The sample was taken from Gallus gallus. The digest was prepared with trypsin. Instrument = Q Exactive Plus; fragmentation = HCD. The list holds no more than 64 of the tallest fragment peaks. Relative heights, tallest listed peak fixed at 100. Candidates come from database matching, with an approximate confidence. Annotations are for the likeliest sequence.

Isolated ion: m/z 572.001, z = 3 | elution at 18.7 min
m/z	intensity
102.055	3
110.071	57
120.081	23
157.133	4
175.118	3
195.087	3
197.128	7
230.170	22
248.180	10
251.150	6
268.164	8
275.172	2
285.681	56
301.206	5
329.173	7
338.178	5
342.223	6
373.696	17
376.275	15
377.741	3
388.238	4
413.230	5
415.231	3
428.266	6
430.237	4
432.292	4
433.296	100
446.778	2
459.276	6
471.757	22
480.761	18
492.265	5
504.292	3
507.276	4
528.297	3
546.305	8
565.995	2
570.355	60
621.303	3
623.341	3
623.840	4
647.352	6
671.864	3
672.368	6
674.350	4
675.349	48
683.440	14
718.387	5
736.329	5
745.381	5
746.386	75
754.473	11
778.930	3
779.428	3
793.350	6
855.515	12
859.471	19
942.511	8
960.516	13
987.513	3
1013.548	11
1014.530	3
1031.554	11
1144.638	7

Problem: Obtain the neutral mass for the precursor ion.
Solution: Computed: 1712.981 Da. Method: (m/z − 1.00728) × 3.

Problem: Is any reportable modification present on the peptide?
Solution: Yes, the peptide bears a TMT 6/10/11-plex tag on the N-terminus and a TMT 6/10/11-plex tag on K13.

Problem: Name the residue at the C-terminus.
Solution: Lysine, i.e. K.

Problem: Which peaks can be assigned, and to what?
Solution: 102.055 (immonium E); 110.071 (immonium H); 195.087 (internal-HG); 230.170 (cleaved tag); 251.150 (internal-LH); 285.681 (y3(2+)); 301.206 (b1); 342.223 (y4(2+)); 376.275 (y1); 377.741 (y5(2+)); 388.238 (b2); 428.266 (y6(2+)); 433.296 (y2); 459.276 (b3); 528.297 (b4-H2O); 546.305 (b4); 565.995 (parent-H2O(3+)); 570.355 (y3); 647.352 (a5); 675.349 (b5); 683.440 (y4); 718.387 (a6); 746.386 (b6); 754.473 (y5); 855.515 (y6); 859.471 (b7); 942.511 (b8-H2O); 960.516 (b8); 1013.548 (b9-H2O); 1031.554 (b9); 1144.638 (b10)

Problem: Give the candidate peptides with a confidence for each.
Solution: (tmt)-ASASEAITALHGK(tmt) - 99%

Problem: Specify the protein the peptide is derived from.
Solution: RRM domain-containing protein (RCJMB04_12j16, Q5ZK78), residues 464 to 476 (other genes whose proteins hold it: 1).